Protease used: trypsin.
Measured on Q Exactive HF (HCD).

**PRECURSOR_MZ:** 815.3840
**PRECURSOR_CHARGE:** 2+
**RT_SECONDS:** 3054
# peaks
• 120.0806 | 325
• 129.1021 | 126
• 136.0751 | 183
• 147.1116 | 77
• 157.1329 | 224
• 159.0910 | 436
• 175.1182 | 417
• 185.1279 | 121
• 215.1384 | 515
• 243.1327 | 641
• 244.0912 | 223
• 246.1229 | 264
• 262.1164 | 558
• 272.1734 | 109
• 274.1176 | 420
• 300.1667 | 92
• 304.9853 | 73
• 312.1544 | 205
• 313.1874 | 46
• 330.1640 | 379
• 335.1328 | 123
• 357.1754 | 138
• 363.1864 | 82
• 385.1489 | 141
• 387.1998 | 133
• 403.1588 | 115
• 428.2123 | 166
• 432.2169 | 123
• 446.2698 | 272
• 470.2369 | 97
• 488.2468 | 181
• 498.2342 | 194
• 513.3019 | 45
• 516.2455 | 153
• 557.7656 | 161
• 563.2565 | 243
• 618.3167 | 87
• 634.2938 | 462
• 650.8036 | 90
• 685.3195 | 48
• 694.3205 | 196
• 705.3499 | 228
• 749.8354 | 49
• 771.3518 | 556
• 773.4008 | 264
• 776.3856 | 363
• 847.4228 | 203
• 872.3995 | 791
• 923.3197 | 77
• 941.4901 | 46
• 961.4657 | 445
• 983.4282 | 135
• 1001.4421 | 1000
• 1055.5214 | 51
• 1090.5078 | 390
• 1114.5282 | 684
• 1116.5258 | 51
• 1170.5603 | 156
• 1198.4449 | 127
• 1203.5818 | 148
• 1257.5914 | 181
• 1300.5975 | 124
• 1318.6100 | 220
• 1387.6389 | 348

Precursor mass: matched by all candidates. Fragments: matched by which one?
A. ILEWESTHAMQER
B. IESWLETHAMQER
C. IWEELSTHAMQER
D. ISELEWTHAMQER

B, that is, IESWLETHAMQER.

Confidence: 0.99
Matched peaks:
- y1+ +R, 175.12
- y3+ +QE, 432.22
- y4+ +M, 563.26
- y5+ +A, 634.29
- y6+ +H, 771.35
- y7+ +T, 872.40
- y8+ +E, 1001.44
- y9+ +L, 1114.53
- y9++, 557.77
- y10+ +W, 1300.60
- y10++, 650.80
- y11+ +S, 1387.64
- y11++, 694.32
- b2+ +IE, 243.13
- b3+ +S, 330.16
- b4+ +W, 516.25
- y8-H2O+, 983.43
- y11-H2O++, 685.32
- y12-H2O++, 749.84
- b3-H2O+, 312.15
- b4-H2O+, 498.23
- a2+, 215.14
- a4+, 488.25
- internal SW-CO, 246.12
- internal WL-CO, 272.17
- internal SW, 274.12
- internal WL, 300.17
- internal ESW-H2O, 385.15
- internal SWL, 387.20
- internal ESW, 403.16
- immonium W, 159.09
Likely co-fragmented peptide: ALQDLENAASGDATVR (2+), giving b2+ 185.13, b3+ 313.19, b4+ 428.21, y4+ 446.27, y6+ 618.32, y7+ 705.35, y8+ 776.39, y9+ 847.42, y10+ 961.47, y11+ 1090.51, y12+ 1203.58, y13+ 1318.61